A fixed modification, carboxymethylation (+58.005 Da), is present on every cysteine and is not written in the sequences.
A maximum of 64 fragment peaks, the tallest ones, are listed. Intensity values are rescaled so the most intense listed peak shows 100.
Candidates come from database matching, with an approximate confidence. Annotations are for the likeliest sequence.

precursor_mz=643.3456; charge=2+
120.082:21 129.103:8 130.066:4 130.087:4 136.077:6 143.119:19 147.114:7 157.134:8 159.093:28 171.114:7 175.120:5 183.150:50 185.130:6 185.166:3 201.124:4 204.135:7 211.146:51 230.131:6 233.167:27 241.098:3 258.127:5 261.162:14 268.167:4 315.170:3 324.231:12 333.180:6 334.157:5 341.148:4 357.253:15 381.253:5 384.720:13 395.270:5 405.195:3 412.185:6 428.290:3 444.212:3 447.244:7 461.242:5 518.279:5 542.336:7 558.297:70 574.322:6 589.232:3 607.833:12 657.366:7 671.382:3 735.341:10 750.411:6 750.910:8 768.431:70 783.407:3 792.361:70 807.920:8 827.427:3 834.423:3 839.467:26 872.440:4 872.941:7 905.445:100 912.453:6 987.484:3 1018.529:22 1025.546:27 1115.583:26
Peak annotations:
- y1+, 147.114
- y2+, 204.135
- y3+, 333.180
- y4+, 461.242
- y5+, 574.322
- y6+, 735.341
- y7+, 792.361
- y8+, 905.445
- y9+, 1018.529
- y10+, 1115.583
- y10++, 558.297
- y11++, 607.833
- b2+, 171.114
- b3+, 268.167
- b4+, 381.253
- y1-H2O+, 129.103
- y1-NH3+, 130.087
- y3-H2O+, 315.170
- y4-NH3+, 444.212
- a2+, 143.119
- int(PL-CO), 183.150
- int(PL), 211.146
- int(PLL), 324.231
ID: AVPLLGCIQEGK [confident, 99%]
Chemical formula: C56H96N14O18S
Precursor mass error: +1.5 ppm
Cleavages seen: 11 of 11
From protein: Sp110 nuclear body protein (Sp110, Q8BVK9)
Taxon: Mus musculus
Precursor neutral mass: 1284.677 Da
Residues whose order the peaks leave open: none

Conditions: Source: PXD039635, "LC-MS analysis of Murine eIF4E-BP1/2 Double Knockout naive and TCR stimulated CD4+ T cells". The sample comes from Mus musculus. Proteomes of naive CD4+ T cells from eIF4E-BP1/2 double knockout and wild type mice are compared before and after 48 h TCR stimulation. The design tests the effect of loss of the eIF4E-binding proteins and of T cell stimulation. Sorted naive CD4+ T cells lysed in RIPA, run into a stacking gel band, reduced, alkylated, trypsin digested; nanoLC (C18, 3 h gradient) on Orbitrap Fusion, HCD. Sample details: material: CD4+ T cells. Cleaved with trypsin. Acquired on Orbitrap Fusion.